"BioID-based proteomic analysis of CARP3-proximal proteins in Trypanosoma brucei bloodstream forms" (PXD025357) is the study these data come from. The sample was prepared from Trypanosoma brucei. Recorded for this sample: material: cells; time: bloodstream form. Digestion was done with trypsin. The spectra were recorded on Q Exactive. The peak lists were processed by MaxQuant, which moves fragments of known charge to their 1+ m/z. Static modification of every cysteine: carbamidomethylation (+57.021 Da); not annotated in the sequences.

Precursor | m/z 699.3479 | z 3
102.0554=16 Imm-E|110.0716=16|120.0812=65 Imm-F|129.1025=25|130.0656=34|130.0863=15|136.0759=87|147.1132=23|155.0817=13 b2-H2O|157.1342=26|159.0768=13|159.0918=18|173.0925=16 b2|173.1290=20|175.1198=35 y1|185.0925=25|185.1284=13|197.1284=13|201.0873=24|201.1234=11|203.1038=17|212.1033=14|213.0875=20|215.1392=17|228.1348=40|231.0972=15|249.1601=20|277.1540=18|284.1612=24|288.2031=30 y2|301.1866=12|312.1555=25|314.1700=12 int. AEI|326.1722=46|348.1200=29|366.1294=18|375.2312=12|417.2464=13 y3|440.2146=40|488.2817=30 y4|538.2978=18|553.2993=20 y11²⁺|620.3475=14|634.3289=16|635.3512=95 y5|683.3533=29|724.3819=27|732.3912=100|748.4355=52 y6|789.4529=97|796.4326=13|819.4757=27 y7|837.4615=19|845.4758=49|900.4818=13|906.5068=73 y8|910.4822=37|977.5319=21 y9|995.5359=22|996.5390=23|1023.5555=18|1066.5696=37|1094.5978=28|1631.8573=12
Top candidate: ATEGNSSSTVGGAASALFAEIR
Confidence: 0.99
Calculated mass: 2095.0182 Da
Protein match: CAP/Srv2p (Tb10.6k15.1160, Q38A49)
Organism: Trypanosoma brucei
Measured neutral mass: 2095.022 Da
Order not fixed by the main ion series: A1-T2, E3-G11, G12-A13